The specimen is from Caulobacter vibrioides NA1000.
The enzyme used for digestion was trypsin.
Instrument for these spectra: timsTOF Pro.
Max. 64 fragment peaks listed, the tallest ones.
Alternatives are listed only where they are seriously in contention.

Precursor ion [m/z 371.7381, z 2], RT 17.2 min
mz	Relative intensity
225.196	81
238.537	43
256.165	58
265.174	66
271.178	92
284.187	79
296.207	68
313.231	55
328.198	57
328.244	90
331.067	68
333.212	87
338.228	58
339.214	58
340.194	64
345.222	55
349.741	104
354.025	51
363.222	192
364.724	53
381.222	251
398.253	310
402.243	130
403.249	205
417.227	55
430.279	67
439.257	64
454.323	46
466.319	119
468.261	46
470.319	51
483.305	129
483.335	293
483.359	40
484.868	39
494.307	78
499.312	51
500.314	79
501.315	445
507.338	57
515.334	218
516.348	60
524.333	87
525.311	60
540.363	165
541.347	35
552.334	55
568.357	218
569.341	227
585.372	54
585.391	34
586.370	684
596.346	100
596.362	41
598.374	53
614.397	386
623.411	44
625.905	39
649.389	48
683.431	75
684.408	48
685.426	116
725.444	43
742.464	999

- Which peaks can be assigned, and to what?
  a3	313.231
y3-NH3	328.198
y3	345.222
prec-NH3++	363.222
b4-NH3	381.222
b4	398.253
y4	402.243
b5-NH3	494.307
y5	515.334
a6	540.363
b6	568.357
y6-NH3	569.341
y6	586.370

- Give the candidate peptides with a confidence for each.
  RALGLGR
Confidence: good

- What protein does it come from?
  Phenylalanine-4-hydroxylase (phhA, Q9A7V7), residues 156 to 162.

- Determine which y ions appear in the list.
  y3, y4, y5 and y6.

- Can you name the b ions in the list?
  b4 and b6.